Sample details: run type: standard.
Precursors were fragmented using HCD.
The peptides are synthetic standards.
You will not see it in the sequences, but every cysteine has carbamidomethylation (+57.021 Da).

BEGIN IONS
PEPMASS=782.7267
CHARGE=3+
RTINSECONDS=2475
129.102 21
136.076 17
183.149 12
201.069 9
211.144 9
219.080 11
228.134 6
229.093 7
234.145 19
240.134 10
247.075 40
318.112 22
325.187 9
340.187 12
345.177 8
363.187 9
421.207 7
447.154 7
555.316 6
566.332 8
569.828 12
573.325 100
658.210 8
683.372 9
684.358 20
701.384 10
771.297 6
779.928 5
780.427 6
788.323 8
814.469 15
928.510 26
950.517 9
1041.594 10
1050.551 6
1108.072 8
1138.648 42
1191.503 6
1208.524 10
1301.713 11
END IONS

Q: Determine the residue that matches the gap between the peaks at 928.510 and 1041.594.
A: The residue matching the gap of 113.084 is leucine or isoleucine (L/I), residue mass 113.084.

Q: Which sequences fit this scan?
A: MDAENNIEKYPLNLQPLESK, confident, 99%

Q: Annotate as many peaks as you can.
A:
y2	234.145
y3	363.187
y5	573.325
y6	701.384
y7	814.469
y8	928.510
y9	1041.594
y10	1138.648
y10(2+)	569.828
y11	1301.713
y13(2+)	779.928
y16(2+)	950.517
y18(2+)	1050.551
y19(2+)	1108.072
b2	247.075
b3	318.112
b4	447.154
b7	788.323
b10	1208.524
y1-18	129.102
y3-18	345.177
y5-18	555.316
y6-18	683.372
y6-17	684.358
b6-17	658.210
b7-17	771.297
b10-17	1191.503
a2	219.080
int(PL-28)	183.149
int(PL)	211.144
int(NI)	228.134
int(NN)	229.093
int(PLN)	325.187
int(PLE)	340.187
int(EKY)	421.207
int(PLNLQ)	566.332
immonium Y	136.076
y13(2+) 13C	780.427

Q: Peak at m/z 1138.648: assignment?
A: That peak, m/z 1138.648, is y10: the last 10 residues (PLNLQPLESK), charge 1+.